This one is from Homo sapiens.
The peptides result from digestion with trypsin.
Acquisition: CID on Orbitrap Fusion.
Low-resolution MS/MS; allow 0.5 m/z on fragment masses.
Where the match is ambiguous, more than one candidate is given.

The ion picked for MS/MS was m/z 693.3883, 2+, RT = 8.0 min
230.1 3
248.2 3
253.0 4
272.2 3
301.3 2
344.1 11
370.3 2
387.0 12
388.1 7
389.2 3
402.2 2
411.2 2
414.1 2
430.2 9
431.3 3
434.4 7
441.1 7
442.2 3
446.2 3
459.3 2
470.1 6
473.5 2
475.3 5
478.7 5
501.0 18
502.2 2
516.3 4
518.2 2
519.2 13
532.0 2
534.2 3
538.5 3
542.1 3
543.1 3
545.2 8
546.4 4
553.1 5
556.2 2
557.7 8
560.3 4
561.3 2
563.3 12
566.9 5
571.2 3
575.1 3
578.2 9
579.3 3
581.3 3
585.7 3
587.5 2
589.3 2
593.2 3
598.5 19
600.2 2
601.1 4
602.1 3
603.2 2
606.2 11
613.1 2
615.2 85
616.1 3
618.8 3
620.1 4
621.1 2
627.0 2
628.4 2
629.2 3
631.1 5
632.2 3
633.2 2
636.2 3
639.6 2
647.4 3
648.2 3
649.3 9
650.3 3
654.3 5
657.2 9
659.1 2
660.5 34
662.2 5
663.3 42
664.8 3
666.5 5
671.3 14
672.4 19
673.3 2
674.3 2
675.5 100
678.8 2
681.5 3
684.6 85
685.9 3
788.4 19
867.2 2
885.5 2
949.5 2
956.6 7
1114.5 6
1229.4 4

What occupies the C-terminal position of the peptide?
R = arginine.

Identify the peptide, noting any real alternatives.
{"[+229.1629]-AEATGEK[+42.0106]RPR": "confident, 99%"}

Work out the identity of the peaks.
mz,ion
272.2,y2
598.5,y4
885.5,y7
956.6,y8
301.3,b1
430.2,b2
501.0,b3
788.4,b6
1114.5,b8
581.3,y4-NH3
402.2,a2
684.6,precursor-H2O 2+
431.3,b2 iso1